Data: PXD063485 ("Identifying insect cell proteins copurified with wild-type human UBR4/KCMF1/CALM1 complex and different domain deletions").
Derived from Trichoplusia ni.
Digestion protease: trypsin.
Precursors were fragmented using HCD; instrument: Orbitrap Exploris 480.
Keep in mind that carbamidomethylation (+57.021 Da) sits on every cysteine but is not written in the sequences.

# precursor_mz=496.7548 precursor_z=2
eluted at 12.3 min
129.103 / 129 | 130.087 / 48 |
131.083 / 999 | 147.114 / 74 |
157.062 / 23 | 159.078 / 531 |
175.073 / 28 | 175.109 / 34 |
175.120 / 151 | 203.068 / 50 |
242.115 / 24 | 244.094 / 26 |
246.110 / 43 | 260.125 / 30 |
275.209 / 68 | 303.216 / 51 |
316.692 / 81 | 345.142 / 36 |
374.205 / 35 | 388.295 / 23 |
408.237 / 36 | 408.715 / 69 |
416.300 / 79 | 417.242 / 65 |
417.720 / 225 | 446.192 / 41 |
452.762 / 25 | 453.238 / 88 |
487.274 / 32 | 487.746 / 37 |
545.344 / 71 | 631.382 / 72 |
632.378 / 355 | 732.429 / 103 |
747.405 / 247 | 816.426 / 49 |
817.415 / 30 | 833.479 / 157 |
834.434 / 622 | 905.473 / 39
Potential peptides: {"SASDSEIKR": "very high, 99%"}
Elemental formula: C39H69N13O17; Species: Trichoplusia ni; Order taken from the database: none
Peak annotations: 175.120 (y1); 303.216 (y2); 416.300 (y3); 545.344 (y4); 632.378 (y5); 316.692 (y5 2+); 747.405 (y6); 374.205 (y6 2+); 834.434 (y7); 417.720 (y7 2+); 905.473 (y8); 453.238 (y8 2+); 159.078 (b2); 246.110 (b3); 816.426 (y7-H2O); 817.415 (y7-NH3); 408.715 (y7-H2O 2+); 131.083 (a2); 175.073 (SD-CO internal); 203.068 (SD internal)